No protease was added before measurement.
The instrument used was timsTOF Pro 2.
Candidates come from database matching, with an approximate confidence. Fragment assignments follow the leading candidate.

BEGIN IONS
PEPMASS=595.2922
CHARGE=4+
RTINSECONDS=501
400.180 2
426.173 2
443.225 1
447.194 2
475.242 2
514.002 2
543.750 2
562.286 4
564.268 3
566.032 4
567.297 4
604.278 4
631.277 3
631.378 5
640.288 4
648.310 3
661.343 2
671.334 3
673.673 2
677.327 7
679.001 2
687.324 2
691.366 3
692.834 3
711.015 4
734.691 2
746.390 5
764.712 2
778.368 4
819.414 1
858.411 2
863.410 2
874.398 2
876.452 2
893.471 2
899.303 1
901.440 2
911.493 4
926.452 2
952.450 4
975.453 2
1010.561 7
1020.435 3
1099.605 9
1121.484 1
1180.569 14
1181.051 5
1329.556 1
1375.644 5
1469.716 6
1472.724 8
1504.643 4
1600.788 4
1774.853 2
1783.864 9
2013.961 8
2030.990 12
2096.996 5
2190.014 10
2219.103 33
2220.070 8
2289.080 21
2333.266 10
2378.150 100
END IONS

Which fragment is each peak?
631.378 y6; 746.390 y7 +D; 1099.605 y10 +PQK; 1472.724 y13 +DEE; 1600.788 y14 +K; 1774.853 y16 +SS; 952.450 y17 2+ +E; 2220.070 y20 +TSK; 475.242 b5; 604.278 b6 +E; 640.288 b12 2+; 1504.643 b14 +PQ; 874.398 b16 2+ +KD; 2190.014 b20; 2289.080 b21 +V; 2013.961 y18-H2O; 631.277 b12-H2O 2+; 2378.150 p

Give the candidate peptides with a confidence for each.
SATSKESSKDEEPQKDKADKVA
Probability correct: 99%
Could also be: none

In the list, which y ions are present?
y6, y7, y10, y13, y14, y16, y17 and y20.

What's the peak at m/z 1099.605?
m/z 1099.605 = y10; the last 10 residues (PQKDKADKVA), charge 1+.

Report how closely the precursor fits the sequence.
Theory gives m/z 595.2975; the error is then -8.9 ppm.

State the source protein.
Microtubule-associated protein 2 (Map2, P15146), residues 360 to 381.